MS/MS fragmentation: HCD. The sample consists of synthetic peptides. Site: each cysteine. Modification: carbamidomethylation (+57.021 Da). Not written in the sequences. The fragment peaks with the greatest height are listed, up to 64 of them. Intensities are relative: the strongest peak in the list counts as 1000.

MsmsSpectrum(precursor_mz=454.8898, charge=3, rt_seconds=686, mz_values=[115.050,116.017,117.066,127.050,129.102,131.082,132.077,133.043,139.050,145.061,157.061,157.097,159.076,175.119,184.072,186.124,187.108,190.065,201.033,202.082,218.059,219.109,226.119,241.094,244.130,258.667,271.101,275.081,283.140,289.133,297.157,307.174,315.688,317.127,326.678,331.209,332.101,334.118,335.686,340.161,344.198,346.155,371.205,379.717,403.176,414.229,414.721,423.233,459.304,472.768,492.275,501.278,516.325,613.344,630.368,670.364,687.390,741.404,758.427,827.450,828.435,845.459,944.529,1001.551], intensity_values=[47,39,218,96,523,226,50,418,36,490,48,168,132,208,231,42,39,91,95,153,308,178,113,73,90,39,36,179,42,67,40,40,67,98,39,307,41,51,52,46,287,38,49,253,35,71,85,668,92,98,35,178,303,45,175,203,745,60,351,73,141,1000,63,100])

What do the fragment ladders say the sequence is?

The precursor sits at m/z 454.8898 with charge 3+, so the neutral mass is 1361.648 Da.

Starting from water plus a proton (19.018), the y series reads from the C-terminus:
y1 175.119: +156.101 = R
y? 331.209: +156.090 = a gap that could be R, or G + V
y? 459.304: +128.095 = K
y? 516.325: +57.021 = G
y? 630.368: +114.043 = N
y? 687.390: +57.022 = G
y? 758.427: +71.037 = A
y? 845.459: +87.032 = S
y? 944.529: +99.070 = V
y? 1001.551: +57.022 = G
What is left from the last y ion to MH+: 361.10 = a gap (residues unknown)

Take a proton (1.007) as the start and read the b series from the N-terminus:
b2 145.061: +144.054 = a gap that could be G + S
b3 202.082: +57.021 = G

From b 202.082, y 1001.551 and the neutral mass: 160.03 = C(+57.02)

Reading, N- to C-terminus: <144.054>GCGVSAGNGK<156.090>R (unresolved stretches are given as masses).

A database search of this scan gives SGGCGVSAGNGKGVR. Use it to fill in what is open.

The gap of 144.054 is SG, calculated 144.053.
The gap of 156.090 is GV, calculated 156.090.
The peptide's calculated mass is 1361.647 Da.

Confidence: 99%
Peak annotations: 175.119 [y(1)+], 331.209 [y(3)+], 459.304 [y(4)+], 516.325 [y(5)+], 258.667 [y(5)++], 630.368 [y(6)+], 315.688 [y(6)++], 687.390 [y(7)+], 344.198 [y(7)++], 758.427 [y(8)+], 379.717 [y(8)++], 845.459 [y(9)+], 423.233 [y(9)++], 944.529 [y(10)+], 472.768 [y(10)++], 1001.551 [y(11)+], 501.278 [y(11)++], 145.061 [b(2)+], 202.082 [b(3)+], 613.344 [y(6)-NH3+], 307.174 [y(6)-NH3++], 670.364 [y(7)-NH3+], 335.686 [y(7)-NH3++], 741.404 [y(8)-NH3+], 371.205 [y(8)-NH3++], 827.450 [y(9)-H2O+], 828.435 [y(9)-NH3+], 414.229 [y(9)-H2O++], 414.721 [y(9)-NH3++], 492.275 [y(11)-H2O++], 127.050 [b(2)-H2O+], 184.072 [b(3)-H2O+], 117.066 [a(2)+], 115.050 [internal-GG], 129.102 [internal-GV-CO], 131.082 [internal-SA-CO], 157.097 [internal-GV], 159.076 [internal-SA], 186.124 [internal-GK], 187.108 [internal-VS], 190.065 [internal-GC-CO], 218.059 [internal-GC], 226.119 [internal-GVS-H2O], 244.130 [internal-GVS], 275.081 [internal-GGC], 317.127 [internal-CGV], 332.101 [internal-GGCG], 133.043 [imm(C(cam))]